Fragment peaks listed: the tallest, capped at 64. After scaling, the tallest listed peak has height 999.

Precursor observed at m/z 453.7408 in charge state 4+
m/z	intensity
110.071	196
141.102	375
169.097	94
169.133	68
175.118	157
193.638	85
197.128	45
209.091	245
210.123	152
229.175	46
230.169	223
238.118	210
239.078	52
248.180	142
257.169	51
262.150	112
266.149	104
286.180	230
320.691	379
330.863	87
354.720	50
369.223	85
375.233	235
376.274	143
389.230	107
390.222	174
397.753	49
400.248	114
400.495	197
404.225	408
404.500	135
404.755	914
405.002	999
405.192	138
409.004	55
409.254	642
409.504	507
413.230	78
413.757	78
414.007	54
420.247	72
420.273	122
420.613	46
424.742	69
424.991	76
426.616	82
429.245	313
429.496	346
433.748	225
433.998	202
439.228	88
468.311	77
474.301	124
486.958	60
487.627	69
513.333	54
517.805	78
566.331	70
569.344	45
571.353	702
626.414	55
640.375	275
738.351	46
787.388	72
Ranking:
1) (+229.16)-RVPGS(+79.97)S(+79.97)GRLHK(+229.16) (prob. 90%)
Modifications: a TMT 6/10/11-plex tag on the N-terminus, phosphorylation on S5, phosphorylation on S6 and a TMT 6/10/11-plex tag on K11 | Formula: C66[13C]8H130N22[15N]2O24P2 | Bonds covered: 5 of 10 | Measured neutral mass: 1810.934 Da
Peak assignments:
110.071	196	imm H
141.102	375	none
169.097	94	none
169.133	68	none
175.118	157	none
193.638	85	b1^2+
197.128	45	none
209.091	245	none
210.123	152	none
229.175	46	none
230.169	223	tag ion
238.118	210	none
239.078	52	none
248.180	142	none
257.169	51	y2^2+
262.150	112	none
266.149	104	none
286.180	230	none
320.691	379	none
330.863	87	none
354.720	50	b5-H3PO4^2+
369.223	85	none
375.233	235	none
376.274	143	y1
389.230	107	none
390.222	174	none
397.753	49	none
400.248	114	none
400.495	197	none
404.225	408	none
404.500	135	none
404.755	914	none
405.002	999	none
405.192	138	none
409.004	55	none
409.254	642	none
409.504	507	none
413.230	78	none
413.757	78	none
414.007	54	none
420.247	72	none
420.273	122	y5^2+
420.613	46	none
424.742	69	none
424.991	76	none
426.616	82	none
429.245	313	prec-H3PO4^4+
429.496	346	prec-H3PO4^4+ iso1
433.748	225	none
433.998	202	none
439.228	88	none
468.311	77	b2-NH3
474.301	124	none
486.958	60	none
487.627	69	none
513.333	54	y2
517.805	78	none
566.331	70	none
569.344	45	none
571.353	702	none
626.414	55	y3
640.375	275	none
738.351	46	none
787.388	72	none

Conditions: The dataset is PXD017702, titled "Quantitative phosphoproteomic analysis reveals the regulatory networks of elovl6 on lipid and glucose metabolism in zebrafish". The sample under study is from Danio rerio. Sample conditions: material: liver; extract: IMAC phosphopeptide enrichment; tmt mix: wild type and elovl6 knockout livers. Proteolytic enzyme: trypsin. Fragmentation by HCD; spectra measured on Q Exactive Plus.